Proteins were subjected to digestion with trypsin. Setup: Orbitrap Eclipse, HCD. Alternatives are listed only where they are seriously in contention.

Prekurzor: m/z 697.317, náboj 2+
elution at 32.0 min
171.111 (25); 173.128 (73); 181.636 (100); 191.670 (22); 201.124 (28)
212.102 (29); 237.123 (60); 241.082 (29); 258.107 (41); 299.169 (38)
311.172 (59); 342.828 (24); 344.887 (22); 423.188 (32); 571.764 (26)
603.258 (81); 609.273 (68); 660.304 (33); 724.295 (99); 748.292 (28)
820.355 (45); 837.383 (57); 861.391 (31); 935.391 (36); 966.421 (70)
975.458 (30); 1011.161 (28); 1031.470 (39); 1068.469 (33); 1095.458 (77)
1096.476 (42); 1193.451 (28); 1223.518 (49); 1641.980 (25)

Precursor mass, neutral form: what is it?
Take the m/z, subtract 1.00728, multiply what remains by 2, and you get 1392.619 Da.

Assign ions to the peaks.
423.188: y3
609.273: y4
724.295: y5
837.383: y6
966.421: y7
1095.458: y8
1223.518: y9
171.111: b2
299.169: b3
820.355: y6-NH3
603.258: y9-H2O^2
258.107: int QE

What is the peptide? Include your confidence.
* AVQEELDWM[Oxidation]EK - 0.99

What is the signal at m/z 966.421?
Ion y7 is the peak at m/z 966.421: the last 7 residues (ELDWMEK), charge 1+.

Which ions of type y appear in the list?
y3, y4, y5, y6, y7, y8 and y9.

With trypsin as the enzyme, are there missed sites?
No.

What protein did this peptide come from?
ATP-dependent permease PDR15 (PDR15, Q04182), residues 1168 to 1178.